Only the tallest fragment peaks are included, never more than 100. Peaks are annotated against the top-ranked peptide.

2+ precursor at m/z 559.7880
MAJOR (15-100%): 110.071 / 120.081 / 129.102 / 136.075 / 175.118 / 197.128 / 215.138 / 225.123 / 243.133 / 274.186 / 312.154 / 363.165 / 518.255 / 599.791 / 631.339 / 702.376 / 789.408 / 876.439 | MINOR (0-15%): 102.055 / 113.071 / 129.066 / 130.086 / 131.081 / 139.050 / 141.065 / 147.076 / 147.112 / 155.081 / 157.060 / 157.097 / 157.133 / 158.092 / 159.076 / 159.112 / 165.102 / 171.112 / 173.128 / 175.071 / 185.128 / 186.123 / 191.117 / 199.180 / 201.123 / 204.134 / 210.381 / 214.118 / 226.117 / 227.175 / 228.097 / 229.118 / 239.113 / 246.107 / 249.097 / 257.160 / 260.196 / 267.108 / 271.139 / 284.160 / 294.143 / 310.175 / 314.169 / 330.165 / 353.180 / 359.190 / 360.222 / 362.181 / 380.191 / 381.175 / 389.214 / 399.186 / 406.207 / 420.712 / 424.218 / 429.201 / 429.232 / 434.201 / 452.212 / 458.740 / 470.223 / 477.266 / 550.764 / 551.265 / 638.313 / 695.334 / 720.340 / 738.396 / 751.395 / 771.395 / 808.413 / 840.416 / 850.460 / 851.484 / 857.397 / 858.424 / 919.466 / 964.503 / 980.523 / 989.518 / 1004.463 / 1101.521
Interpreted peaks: 175.12 is y1, 274.19 is y2, 389.21 is y3, 518.26 is y4, 631.34 is y5, 702.38 is y6, 789.41 is y7, 876.44 is y8, 989.52 is y9, 243.13 is b2, 330.17 is b3, 158.09 is y1-NH3, 257.16 is y2-NH3, 771.40 is y7-H2O, 858.42 is y8-H2O, 225.12 is b2-H2O, 312.15 is b3-H2O, 399.19 is b4-H2O, 470.22 is b5-H2O, 102.06 is a1, 215.14 is a2, 131.08 is int(SA-CO), 141.07 is int(SA-H2O), 147.08 is int(SS-CO), 157.06 is int(SS-H2O), 157.13 is int(AL-CO), 159.08 is int(SA), 173.13 is int(LS-CO), 175.07 is int(SS), 185.13 is int(AL), 201.12 is int(LS), 228.10 is int(SSA-H2O), 246.11 is int(SSA), 314.17 is int(ALE), 359.19 is int(LSSA)
Call: ELSSALEDVR - 0.99
Chemical formula: C46H79N13O19; Calculated mass: 1117.5615 Da; Matched intensity: 61%; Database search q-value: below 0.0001; Observed mass: 1117.561 Da; Residues the ladder does not order: none

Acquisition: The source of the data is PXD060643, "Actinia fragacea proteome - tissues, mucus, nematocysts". The sample derives from Actinia fragacea. Recorded for this sample: material: nematocysts; extract: SDT buffer protein extract, trypsin digest. Peptides were generated by digestion with trypsin. The measurements were made on Q Exactive HF.